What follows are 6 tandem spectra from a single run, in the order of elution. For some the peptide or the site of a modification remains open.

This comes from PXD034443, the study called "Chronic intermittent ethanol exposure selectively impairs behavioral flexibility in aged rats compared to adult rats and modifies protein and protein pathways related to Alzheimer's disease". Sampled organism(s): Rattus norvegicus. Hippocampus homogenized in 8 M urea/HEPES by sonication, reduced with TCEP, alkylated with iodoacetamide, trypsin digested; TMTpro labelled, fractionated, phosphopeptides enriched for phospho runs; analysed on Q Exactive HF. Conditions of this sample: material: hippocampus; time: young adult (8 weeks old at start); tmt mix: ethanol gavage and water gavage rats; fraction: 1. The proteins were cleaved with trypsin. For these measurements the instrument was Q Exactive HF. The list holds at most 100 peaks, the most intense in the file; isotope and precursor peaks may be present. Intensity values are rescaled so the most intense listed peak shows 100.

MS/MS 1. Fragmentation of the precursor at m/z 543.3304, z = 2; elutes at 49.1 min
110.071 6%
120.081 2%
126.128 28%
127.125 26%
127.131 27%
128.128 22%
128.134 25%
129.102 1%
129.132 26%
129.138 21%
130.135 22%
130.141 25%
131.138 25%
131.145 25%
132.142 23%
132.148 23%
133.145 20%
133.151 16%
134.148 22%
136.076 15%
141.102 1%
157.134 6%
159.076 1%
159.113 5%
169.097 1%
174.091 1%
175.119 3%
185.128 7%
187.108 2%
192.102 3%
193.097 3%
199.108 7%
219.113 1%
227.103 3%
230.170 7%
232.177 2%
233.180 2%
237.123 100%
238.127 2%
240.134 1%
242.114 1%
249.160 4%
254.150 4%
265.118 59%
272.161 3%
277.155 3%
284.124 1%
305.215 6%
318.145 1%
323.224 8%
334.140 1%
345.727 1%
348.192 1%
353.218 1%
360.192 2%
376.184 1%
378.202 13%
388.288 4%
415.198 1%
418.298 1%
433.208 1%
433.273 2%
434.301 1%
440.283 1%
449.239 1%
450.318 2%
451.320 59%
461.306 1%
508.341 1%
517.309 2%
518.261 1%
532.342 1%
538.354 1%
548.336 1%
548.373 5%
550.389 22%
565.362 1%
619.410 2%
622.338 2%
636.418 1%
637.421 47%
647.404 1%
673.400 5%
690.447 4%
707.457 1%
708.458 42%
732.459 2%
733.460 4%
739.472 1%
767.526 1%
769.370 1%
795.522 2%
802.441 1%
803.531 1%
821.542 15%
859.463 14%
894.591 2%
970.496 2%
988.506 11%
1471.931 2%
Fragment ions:
| m/z | ion |
|---|---|
| 451.320 | y1 |
| 550.389 | y2 |
| 637.421 | y3 |
| 708.458 | y4 |
| 821.542 | y5 |
| 265.118 | b2 |
| 378.202 | b3 |
| 449.239 | b4 |
| 619.410 | y3-H2O |
| 690.447 | y4-H2O |
| 345.727 | y4-H2O^2 |
| 803.531 | y5-H2O |
| 360.192 | b3-H2O |
| 518.261 | b5-H2O |
| 237.123 | a2 |
| 157.134 | int. LA-CO |
| 159.076 | int. AS |
| 159.113 | int. SV-CO |
| 169.097 | int. SV-H2O |
| 185.128 | int. LA |
| 187.108 | int. SV |
| 249.160 | int. YL-CO |
| 254.150 | int. LAS-H2O |
| 272.161 | int. LAS |
| 277.155 | int. YL |
| 348.192 | int. YLA |
| 136.076 | imm. Y |
| 305.215 | intact tag |
| 126.128 | reporter |
| 127.125 | reporter |
| 127.131 | reporter |
| 128.128 | reporter |
| 128.134 | reporter |
| 129.132 | reporter |
| 129.138 | reporter |
| 130.135 | reporter |
| 130.141 | reporter |
| 131.138 | reporter |
| 131.145 | reporter |
| 132.142 | reporter |
| 132.148 | reporter |
| 133.145 | reporter |
| 133.151 | reporter |
| 134.148 | reporter |
| 238.127 | a2 M+1 |
Candidate peptides:
- TYLASVK[TMTpro]: near certain, 98%
Modifications: a TMTpro tag on K7; Molecular formula: C44[13C]7H85N9[15N]2O14; Protein match: Myc box-dependent-interacting protein 1 (Bin1, O08839); Position in protein: 67-73; Organism: Rattus norvegicus

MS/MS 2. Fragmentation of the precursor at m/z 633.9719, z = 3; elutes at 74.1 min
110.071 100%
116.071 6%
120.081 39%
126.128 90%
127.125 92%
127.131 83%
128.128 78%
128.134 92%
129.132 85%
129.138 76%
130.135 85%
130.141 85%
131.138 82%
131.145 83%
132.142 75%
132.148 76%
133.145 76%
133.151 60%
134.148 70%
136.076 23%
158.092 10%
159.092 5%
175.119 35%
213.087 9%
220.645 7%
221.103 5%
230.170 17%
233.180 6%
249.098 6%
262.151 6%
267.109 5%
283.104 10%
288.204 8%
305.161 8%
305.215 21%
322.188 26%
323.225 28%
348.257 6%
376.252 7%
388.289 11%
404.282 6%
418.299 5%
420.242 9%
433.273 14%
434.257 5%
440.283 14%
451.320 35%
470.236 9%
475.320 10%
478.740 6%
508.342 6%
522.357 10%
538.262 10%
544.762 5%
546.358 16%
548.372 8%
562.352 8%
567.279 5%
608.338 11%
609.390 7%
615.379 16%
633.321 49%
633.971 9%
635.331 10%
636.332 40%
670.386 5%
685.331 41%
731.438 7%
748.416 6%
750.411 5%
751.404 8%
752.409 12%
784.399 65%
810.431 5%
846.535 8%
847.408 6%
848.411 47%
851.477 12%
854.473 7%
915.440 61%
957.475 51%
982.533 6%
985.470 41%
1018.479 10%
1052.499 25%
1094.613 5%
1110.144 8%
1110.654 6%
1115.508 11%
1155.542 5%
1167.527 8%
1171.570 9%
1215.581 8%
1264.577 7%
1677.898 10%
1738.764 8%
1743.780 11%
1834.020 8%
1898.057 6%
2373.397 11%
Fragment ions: none
Candidate peptides: unassigned

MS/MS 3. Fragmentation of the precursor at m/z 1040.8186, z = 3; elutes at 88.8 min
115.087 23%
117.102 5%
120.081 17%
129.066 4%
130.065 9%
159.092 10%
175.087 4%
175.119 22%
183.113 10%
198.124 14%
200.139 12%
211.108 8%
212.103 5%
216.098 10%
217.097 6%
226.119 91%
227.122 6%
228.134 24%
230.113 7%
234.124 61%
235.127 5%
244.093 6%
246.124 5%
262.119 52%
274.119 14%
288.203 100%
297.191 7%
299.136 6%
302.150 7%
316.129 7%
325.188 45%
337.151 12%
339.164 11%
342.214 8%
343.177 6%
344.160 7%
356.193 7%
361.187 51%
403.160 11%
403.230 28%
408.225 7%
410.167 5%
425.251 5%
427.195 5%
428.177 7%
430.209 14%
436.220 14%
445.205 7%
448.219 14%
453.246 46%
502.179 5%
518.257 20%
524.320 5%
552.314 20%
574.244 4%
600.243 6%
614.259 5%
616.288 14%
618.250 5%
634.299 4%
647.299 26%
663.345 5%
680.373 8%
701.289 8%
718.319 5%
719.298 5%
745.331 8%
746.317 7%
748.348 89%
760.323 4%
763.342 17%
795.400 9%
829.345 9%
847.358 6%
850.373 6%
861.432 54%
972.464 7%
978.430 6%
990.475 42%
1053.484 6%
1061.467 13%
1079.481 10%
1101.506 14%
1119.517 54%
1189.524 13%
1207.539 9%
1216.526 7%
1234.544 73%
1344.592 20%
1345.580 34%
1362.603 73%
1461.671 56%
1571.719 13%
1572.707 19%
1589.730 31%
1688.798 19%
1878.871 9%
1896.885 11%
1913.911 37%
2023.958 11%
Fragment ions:
| m/z | ion |
|---|---|
| 175.119 | y1 |
| 288.203 | y2 |
| 403.230 | y3 |
| 518.257 | y4 |
| 647.299 | y5 |
| 748.348 | y6 |
| 861.432 | y7 |
| 990.475 | y8 |
| 1119.517 | y9 |
| 1234.544 | y10 |
| 1362.603 | y11 |
| 1461.671 | y12 |
| 1589.730 | y13 |
| 1688.798 | y14 |
| 1913.911 | y16 |
| 262.119 | b2 |
| 361.187 | b3 |
| 448.219 | b4 |
| 634.299 | b5 |
| 763.342 | b6 |
| 850.373 | b7 |
| 978.430 | b8 |
| 1079.481 | b9 |
| 1207.539 | b10 |
| 972.464 | y8-H2O |
| 1101.506 | y9-H2O |
| 1216.526 | y10-H2O |
| 1344.592 | y11-H2O |
| 1345.580 | y11-NH3 |
| 1571.719 | y13-H2O |
| 1572.707 | y13-NH3 |
| 1896.885 | y16-NH3 |
| 2023.958 | y17-H2O |
| 343.177 | b3-H2O |
| 344.160 | b3-NH3 |
| 430.209 | b4-H2O |
| 616.288 | b5-H2O |
| 745.331 | b6-H2O |
| 746.317 | b6-NH3 |
| 1061.467 | b9-H2O |
| 1189.524 | b10-H2O |
| 234.124 | a2 |
| 198.124 | int. QP-CO |
| 200.139 | int. QV-CO |
| 212.103 | int. QT-H2O |
| 216.098 | int. SQ |
| 226.119 | int. QP |
| 228.134 | int. QV |
| 230.113 | int. QT |
| 244.093 | int. QD |
| 246.124 | int. SW-CO |
| 274.119 | int. SW |
| 316.129 | int. WE |
| 325.188 | int. PQV |
| 356.193 | int. QVQ |
| 403.160 | int. SWE |
| 445.205 | int. SQTQ |
| 453.246 | int. QPQV |
| 502.179 | int. QDEE |
| 552.314 | int. PQVQV |
| 680.373 | int. PQVQVQ |
| 120.081 | imm. F |
| 159.092 | imm. W |
| 227.122 | int. QP M+1 |
| 235.127 | a2 M+1 |
Candidate peptides:
- NFVSWESQTQPQVQVQDEEITEDDLR: near certain, 99%
Modifications: none; Molecular formula: C133H202N36O51; Protein match: Syntaxin-7 (Stx7, O70257); Position in protein: 141-166; Organism: Rattus norvegicus

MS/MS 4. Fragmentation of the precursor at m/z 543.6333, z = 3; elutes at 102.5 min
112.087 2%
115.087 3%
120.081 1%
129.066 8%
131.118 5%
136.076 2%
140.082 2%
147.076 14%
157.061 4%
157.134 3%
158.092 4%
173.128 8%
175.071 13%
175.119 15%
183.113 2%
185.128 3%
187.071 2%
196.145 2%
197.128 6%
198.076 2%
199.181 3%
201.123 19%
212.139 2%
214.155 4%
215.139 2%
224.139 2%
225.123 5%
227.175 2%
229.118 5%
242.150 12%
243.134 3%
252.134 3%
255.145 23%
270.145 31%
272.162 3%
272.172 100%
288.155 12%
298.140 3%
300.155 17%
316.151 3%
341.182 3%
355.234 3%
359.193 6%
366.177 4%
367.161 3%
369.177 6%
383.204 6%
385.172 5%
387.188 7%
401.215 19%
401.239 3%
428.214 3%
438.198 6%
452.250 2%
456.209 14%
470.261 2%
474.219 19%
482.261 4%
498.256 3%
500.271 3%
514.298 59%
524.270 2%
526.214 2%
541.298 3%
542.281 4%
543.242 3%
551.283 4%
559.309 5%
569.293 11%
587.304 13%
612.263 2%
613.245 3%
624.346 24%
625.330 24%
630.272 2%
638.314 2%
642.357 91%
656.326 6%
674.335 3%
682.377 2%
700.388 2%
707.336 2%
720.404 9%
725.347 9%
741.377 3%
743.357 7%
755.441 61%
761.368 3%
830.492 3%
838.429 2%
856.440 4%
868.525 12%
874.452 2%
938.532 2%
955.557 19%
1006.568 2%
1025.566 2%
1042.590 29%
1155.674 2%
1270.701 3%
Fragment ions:
| m/z | ion |
|---|---|
| 175.119 | y1 |
| 272.172 | y2 |
| 401.215 | y3 |
| 514.298 | y4 |
| 642.357 | y5 |
| 755.441 | y6 |
| 868.525 | y7 |
| 955.557 | y8 |
| 1042.590 | y9 |
| 1155.674 | y10 |
| 1270.701 | y11 |
| 175.071 | b2 |
| 288.155 | b3 |
| 359.193 | b4 |
| 474.219 | b5 |
| 587.304 | b6 |
| 674.335 | b7 |
| 761.368 | b8 |
| 874.452 | b9 |
| 158.092 | y1-NH3 |
| 255.145 | y2-NH3 |
| 383.204 | y3-H2O |
| 624.346 | y5-H2O |
| 625.330 | y5-NH3 |
| 938.532 | y8-NH3 |
| 1025.566 | y9-NH3 |
| 157.061 | b2-H2O |
| 270.145 | b3-H2O |
| 341.182 | b4-H2O |
| 456.209 | b5-H2O |
| 569.293 | b6-H2O |
| 656.326 | b7-H2O |
| 743.357 | b8-H2O |
| 856.440 | b9-H2O |
| 147.076 | a2 |
| 559.309 | a6 |
| 157.134 | int. LA-CO |
| 173.128 | int. SL-CO |
| 183.113 | int. SL-H2O |
| 185.128 | int. LA |
| 187.071 | int. AD |
| 199.181 | int. LL-CO |
| 201.123 | int. SL |
| 214.155 | int. LQ-CO |
| 215.139 | int. IE-CO |
| 225.123 | int. IE-H2O |
| 227.175 | int. LL |
| 229.118 | int. DI |
| 242.150 | int. LQ |
| 243.134 | int. IE |
| 272.162 | int. SLA |
| 298.140 | int. DIS-H2O |
| 300.155 | int. LAD |
| 316.151 | int. DIS |
| 355.234 | int. LLQ |
| 387.188 | int. SLAD |
| 401.239 | int. ISSL |
| 112.087 | imm. R-NH3 |
Candidate peptides:
- SSLADISSLLQIEPR: near certain, 99%
Modifications: none; Molecular formula: C70H121N19O25; Protein match: Mitochondrial import receptor subunit TOM34 (Tomm34, Q3KRD5); Position in protein: 279-293; Organism: Rattus norvegicus

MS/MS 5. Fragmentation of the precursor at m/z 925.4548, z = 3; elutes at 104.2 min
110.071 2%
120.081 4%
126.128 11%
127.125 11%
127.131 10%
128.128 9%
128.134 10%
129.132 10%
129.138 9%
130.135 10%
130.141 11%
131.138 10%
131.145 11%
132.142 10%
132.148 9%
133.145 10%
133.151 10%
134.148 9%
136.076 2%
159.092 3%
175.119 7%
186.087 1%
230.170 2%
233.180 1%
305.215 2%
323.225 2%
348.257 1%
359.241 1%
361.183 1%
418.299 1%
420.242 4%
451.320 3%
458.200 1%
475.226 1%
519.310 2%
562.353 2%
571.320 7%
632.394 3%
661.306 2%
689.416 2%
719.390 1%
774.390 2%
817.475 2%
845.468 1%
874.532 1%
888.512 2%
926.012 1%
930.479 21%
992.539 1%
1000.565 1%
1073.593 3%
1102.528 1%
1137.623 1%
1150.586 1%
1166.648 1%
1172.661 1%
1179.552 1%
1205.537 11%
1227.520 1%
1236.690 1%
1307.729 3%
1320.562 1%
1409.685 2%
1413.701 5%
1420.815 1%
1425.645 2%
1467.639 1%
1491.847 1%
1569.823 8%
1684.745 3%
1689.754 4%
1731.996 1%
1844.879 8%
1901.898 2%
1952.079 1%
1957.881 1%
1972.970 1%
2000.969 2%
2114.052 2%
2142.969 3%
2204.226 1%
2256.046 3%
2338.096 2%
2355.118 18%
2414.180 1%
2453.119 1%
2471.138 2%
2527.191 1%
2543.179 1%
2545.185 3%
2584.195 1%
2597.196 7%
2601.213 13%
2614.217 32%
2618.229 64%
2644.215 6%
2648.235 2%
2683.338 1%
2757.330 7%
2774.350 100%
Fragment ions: none
Candidate peptides: no peptide assigned

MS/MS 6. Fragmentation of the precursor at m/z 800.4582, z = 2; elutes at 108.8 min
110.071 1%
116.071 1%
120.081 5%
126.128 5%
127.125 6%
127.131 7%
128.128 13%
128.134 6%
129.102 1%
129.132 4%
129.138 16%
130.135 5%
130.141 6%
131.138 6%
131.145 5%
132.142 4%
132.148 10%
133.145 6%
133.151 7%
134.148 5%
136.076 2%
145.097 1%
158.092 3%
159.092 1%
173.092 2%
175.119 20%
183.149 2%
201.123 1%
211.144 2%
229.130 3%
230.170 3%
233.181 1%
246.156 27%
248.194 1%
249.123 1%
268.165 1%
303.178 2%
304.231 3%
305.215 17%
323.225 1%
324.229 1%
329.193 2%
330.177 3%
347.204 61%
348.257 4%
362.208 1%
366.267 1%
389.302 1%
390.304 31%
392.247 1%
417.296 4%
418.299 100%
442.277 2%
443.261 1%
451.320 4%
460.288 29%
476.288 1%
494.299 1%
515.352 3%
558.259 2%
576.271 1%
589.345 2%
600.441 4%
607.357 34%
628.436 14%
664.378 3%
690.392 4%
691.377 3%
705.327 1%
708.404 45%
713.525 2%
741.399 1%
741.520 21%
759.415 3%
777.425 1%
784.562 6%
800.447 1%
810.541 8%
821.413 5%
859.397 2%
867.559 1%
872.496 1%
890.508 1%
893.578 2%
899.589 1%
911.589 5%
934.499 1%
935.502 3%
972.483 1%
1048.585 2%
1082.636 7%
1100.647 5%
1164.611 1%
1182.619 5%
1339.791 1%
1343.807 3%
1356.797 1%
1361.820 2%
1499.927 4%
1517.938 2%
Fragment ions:
| m/z | ion |
|---|---|
| 175.119 | y1 |
| 246.156 | y2 |
| 347.204 | y3 |
| 460.288 | y4 |
| 607.357 | y5 |
| 708.404 | y6 |
| 859.397 | y7 |
| 972.483 | y8 |
| 1182.619 | y10 |
| 418.299 | b1 |
| 515.352 | b2 |
| 628.436 | b3 |
| 741.520 | b4 |
| 158.092 | y1-NH3 |
| 229.130 | y2-NH3 |
| 329.193 | y3-H2O |
| 330.177 | y3-NH3 |
| 442.277 | y4-H2O |
| 443.261 | y4-NH3 |
| 589.345 | y5-H2O |
| 690.392 | y6-H2O |
| 691.377 | y6-NH3 |
| 1164.611 | y10-H2O |
| 390.304 | a1 |
| 600.441 | a3 |
| 713.525 | a4 |
| 145.097 | int. TA-CO |
| 173.092 | int. TA |
| 183.149 | int. PI-CO |
| 211.144 | int. PI |
| 249.123 | int. TF |
| 324.229 | int. PIL |
| 362.208 | int. TFL |
| 576.271 | int. PILC[Trioxidation]T |
| 120.081 | imm. F |
| 305.215 | intact tag |
| 126.128 | reporter |
| 127.125 | reporter |
| 127.131 | reporter |
| 128.128 | reporter |
| 128.134 | reporter |
| 129.132 | reporter |
| 129.138 | reporter |
| 130.135 | reporter |
| 130.141 | reporter |
| 131.138 | reporter |
| 131.145 | reporter |
| 132.142 | reporter |
| 132.148 | reporter |
| 133.145 | reporter |
| 133.151 | reporter |
| 134.148 | reporter |
Candidate peptides:
- [TMTpro]-IPILC[Trioxidation]TFLTAR: very likely, 90%
Modifications: a TMTpro tag on the N-terminus and trioxidation on C5; Molecular formula: C66[13C]7H123N15[15N]2O20S; Protein match: Neurochondrin (Ncdn, O35095); Position in protein: 130-140; Organism: Rattus norvegicus